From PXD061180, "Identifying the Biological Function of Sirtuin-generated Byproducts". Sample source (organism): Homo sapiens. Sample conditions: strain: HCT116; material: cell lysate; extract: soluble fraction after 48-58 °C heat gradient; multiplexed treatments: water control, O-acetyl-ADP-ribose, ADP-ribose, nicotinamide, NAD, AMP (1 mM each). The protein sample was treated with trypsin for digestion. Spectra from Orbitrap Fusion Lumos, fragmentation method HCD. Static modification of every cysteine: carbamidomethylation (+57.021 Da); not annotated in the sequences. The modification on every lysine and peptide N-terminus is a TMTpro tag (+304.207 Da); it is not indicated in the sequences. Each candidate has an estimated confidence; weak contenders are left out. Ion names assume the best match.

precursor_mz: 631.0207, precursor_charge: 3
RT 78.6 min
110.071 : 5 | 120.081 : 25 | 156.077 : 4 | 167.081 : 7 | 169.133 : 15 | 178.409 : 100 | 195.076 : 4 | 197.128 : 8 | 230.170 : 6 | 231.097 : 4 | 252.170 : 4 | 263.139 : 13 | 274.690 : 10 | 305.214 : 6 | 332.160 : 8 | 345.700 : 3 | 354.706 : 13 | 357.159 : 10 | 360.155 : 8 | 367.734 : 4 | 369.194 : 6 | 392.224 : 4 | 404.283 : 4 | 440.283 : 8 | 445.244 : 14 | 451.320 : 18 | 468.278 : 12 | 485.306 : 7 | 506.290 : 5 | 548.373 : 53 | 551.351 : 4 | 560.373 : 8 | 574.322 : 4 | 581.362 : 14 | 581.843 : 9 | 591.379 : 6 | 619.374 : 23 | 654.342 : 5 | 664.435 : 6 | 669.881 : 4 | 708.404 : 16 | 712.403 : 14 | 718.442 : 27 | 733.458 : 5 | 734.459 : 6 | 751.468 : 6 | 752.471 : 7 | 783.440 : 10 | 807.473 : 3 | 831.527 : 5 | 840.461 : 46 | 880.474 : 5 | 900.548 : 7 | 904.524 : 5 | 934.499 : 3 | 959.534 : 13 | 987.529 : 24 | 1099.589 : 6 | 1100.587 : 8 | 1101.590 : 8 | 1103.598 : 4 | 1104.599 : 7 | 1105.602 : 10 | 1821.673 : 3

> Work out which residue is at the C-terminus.
The residue is lysine (K).

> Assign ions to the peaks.
y1	451.32
y2	548.37
y2²⁺	274.69
y3	708.40
y3²⁺	354.71
y4	807.47
y5	904.52
b1	468.28
b2	581.36
b3	712.40
b4	783.44
b5	840.46
b6	987.53
a1	440.28
a6	959.53
internal-PVC	357.16
imm(F)	120.08
tag ion	305.21

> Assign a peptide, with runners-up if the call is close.
YIMAGFPVCPK (confident, 99%)

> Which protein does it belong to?
2',5'-phosphodiesterase 12 (PDE12, Q6L8Q7), residues 172 to 182.

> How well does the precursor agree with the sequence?
By calculation the m/z is 631.0204, which means an error of +0.5 ppm.

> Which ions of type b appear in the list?
b1, b2, b3, b4, b5 and b6.

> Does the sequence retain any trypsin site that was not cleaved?
None present.